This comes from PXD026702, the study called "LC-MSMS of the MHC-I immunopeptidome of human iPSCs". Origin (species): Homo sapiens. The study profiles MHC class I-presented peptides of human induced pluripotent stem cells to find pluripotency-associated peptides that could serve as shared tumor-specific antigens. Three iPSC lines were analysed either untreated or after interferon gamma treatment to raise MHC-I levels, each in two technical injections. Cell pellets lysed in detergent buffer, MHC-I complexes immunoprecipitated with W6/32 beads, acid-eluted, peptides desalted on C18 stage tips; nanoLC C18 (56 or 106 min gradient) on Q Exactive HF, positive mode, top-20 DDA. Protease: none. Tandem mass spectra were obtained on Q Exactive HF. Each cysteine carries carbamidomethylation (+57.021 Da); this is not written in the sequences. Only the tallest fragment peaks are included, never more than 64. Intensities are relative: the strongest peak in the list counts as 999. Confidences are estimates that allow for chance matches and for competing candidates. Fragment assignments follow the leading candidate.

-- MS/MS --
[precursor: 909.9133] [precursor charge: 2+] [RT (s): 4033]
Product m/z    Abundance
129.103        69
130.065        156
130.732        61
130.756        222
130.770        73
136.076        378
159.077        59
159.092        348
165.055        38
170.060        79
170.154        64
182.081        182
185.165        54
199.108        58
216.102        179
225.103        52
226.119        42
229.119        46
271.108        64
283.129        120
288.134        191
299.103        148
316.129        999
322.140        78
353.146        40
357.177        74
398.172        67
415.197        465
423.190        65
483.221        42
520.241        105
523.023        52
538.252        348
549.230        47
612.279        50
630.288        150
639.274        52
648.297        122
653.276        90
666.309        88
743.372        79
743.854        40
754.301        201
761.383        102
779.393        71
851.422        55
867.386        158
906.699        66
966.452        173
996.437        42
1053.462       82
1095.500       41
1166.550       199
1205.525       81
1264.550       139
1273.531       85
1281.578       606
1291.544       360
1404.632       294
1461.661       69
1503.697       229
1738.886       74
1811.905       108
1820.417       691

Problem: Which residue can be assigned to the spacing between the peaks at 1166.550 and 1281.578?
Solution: The distance between the peaks is 115.028, which fits the residue mass of aspartate (D), 115.027.

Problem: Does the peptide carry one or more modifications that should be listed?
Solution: No.

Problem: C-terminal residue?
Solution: That is tyrosine (Y).

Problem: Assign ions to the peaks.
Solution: y1 182.081; y2 283.129; y5 538.252; y6 653.276; y12 1291.544; y13 1404.632; y14 1503.697; b2 316.129; b3 415.197; b8 996.437; b9 1053.462; b10 1166.550; b11 1281.578; y3-H2O 322.140; y4-H2O 423.190; y5-H2O 520.241; y12-H2O 1273.531; b13-H2O 1461.661; a2 288.134; internal-TG 159.077; internal-PT 199.108; internal-EV 229.119; internal-PTGT 357.177; imm(Y) 136.076; imm(W) 159.092

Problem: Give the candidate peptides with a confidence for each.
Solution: {"WEVISDEHGIDPTGTY": "99%"}

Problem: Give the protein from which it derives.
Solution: Tubulin beta-4A chain (TUBB4A, P04350), residues 21 to 36; number of other genes with the same peptide: 2.